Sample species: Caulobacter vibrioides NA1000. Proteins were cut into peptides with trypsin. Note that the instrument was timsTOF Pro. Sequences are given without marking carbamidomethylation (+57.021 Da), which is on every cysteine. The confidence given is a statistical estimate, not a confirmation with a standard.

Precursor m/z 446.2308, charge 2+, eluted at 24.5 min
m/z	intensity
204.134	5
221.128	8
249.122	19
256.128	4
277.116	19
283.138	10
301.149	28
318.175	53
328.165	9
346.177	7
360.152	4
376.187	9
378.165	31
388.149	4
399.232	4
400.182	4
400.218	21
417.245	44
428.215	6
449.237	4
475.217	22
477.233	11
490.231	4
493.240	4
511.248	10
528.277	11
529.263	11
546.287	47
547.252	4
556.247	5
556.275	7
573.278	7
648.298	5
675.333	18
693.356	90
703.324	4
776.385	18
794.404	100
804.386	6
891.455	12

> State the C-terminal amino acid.
Lysine, written K.

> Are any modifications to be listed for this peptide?
The answer is no.

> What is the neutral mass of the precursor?
Subtract 1.00728 from the m/z and multiply the result by 2: 890.447 Da.

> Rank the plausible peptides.
PTFEVNGK (secure)

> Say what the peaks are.
204.134 [y2] | 221.128 [internal TF-CO] | 249.122 [internal TF] | 277.116 [internal FE] | 301.149 [y3-NH3] | 318.175 [y3] | 328.165 [b3-H2O] | 346.177 [b3] | 360.152 [internal TFE-H2O] | 376.187 [internal FEV] | 378.165 [internal TFE] | 399.232 [y4-H2O] | 400.182 [internal EVNG] | 400.218 [y4-NH3] | 417.245 [y4] | 475.217 [b4] | 477.233 [internal TFEV] | 490.231 [internal FEVN] | 528.277 [y5-H2O] | 529.263 [y5-NH3] | 546.287 [y5] | 556.275 [b5-H2O] | 693.356 [y6] | 776.385 [y7-H2O] | 794.404 [y7] | 891.455 [precursor]

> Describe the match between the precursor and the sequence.
Expected m/z 446.2322; deviation -3.1 ppm.

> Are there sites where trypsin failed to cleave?
Missed cleavages: none.